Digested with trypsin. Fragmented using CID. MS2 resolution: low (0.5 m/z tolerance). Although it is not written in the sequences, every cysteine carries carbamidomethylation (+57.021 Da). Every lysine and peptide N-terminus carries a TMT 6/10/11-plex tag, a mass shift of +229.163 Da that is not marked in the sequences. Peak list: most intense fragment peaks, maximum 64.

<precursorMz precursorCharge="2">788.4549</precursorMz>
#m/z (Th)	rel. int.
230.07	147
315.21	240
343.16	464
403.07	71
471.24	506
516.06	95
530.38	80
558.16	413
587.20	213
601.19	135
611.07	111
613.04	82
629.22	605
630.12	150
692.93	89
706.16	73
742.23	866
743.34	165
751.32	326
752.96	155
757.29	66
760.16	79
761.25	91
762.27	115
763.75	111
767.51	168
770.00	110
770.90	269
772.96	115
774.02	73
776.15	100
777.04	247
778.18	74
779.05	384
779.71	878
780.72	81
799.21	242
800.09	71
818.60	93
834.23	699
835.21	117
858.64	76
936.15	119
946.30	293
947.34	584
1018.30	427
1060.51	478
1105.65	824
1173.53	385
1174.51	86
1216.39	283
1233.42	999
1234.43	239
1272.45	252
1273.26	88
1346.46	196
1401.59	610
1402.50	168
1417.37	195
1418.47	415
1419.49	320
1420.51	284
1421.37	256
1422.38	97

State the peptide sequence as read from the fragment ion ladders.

The precursor m/z of 788.4549 at charge 2+ translates to a neutral mass of 1574.895 Da.

y ions in order from the C-terminus, measured from water plus a proton (19.018):
y? 403.07: +384.05 = a gap that this step does not resolve
y? 516.06: +112.99 = L/I
y? 777.04: +260.98 = perhaps C(+57.02) + T, or F + N, or M(+15.99) + N (order unknown)
y? 834.23: +57.19 = G
y? 947.34: +113.11 = L/I
y? 1018.30: +70.96 = A
y? 1105.65: +87.35 = S
y? 1233.42: +127.77 = Q
Subtracting the last y ion from MH+: 342.48 = L/I with the terminal +229.16

b fragments, read from the N-terminus, starting with one proton (1.007):
b1 343.16: +342.15 = L/I with the terminal +229.16
b2 471.24: +128.08 = Q
b3 558.16: +86.92 = S
b4 629.22: +71.06 = A
b5 742.23: +113.01 = L/I
b6 799.21: +56.98 = G
b7 946.30: +147.09 = F
b8 1060.51: +114.21 = N
b9 1173.53: +113.02 = L/I
b10 1272.45: +98.92 = V
b11 1401.59: +129.14 = E
Step from the final b ion to the whole peptide (MH+ - H2O): 156.30 = R

For the matched peptide, LQSAIGFNIVER, the calculated mass is 1574.898 Da. The mass differences alone cannot distinguish L from I.

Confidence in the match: very strong, 99%
Fragment matches: 1233.42: y11+ | 779.71: prec-H2O++ | 742.23: b5+ | 1105.65: y10+ | 834.23: y7+ | 1401.59: b11+ | 629.22: b4+ | 947.34: y8+ | 471.24: b2+ | 1060.51: b8+ | 343.16: b1+ | 1018.30: y9+ | 558.16: b3+ | 1173.53: b9+ | 946.30: b7+ | 1216.39: y11-NH3+ | 1272.45: b10+ | 777.04: y6+ | 799.21: b6+ | 315.21: a1+ | 1234.43: y11+ M+1 | 1402.50: b11+ M+1 | 743.34: b5+ M+1 | 601.19: a4+ | 835.21: y7+ M+1 | 611.07: b4-H2O+ | 516.06: y4+ | 1273.26: b10+ M+1 | 1174.51: b9+ M+1 | 530.38: a3+ | 760.16: y6-NH3+ | 778.18: y6+ M+1 | 403.07: y3+ | 800.09: b6+ M+1